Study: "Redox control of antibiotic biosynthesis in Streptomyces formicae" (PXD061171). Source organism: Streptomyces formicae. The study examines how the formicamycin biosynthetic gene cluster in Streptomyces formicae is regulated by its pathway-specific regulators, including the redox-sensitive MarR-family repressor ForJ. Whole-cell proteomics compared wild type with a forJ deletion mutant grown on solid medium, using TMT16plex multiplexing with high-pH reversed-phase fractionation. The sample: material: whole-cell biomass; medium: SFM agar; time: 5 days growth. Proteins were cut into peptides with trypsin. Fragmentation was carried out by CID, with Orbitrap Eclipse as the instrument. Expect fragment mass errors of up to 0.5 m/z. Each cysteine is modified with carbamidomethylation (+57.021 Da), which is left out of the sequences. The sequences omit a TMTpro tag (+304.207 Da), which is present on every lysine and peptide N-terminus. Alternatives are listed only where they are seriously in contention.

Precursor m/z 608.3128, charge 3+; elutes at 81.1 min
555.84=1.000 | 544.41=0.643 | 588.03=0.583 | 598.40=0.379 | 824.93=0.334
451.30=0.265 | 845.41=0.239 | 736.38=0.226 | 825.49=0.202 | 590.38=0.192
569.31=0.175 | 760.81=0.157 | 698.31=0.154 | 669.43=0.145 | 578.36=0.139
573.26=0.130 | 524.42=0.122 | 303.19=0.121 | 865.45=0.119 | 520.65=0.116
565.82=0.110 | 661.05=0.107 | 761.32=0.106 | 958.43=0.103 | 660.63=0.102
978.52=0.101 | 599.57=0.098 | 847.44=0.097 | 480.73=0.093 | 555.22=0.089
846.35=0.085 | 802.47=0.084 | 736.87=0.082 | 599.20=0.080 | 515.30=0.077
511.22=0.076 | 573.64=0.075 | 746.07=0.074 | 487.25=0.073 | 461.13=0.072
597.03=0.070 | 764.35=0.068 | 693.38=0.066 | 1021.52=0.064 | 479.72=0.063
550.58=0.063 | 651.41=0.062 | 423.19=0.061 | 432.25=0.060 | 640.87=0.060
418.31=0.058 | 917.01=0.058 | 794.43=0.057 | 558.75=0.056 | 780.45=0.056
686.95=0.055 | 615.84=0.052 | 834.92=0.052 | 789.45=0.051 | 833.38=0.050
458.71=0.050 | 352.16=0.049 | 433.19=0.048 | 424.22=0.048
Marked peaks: y2 (303.19), y3 (432.25), y4 (569.31), y5 (698.31), y6 (845.41), y6 2+ (423.19), y7 (958.43), y7 2+ (479.72), b1 (418.31), b2 (578.36), b3 (764.35), b4 (865.45), b5 (978.52), b9 2+ (760.81), b10 2+ (824.93), b4-H2O (847.44), a3 (736.38), y6 iso1 (846.35)
Suggested sequence: ICWTLFEHEQR
How sure: very high
Competing matches: nothing close
Chemical formula: C76[13C]7H124N20[15N]2O22S; Error: +0.5 ppm; Share of listed intensity explained: 27%; Bond coverage: 10 of 10; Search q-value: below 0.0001; Protein match: Putative membrane protein (KY5_2958, A0A291Q8Y0); Taxon: Streptomyces formicae; Observed mass: 1821.917 Da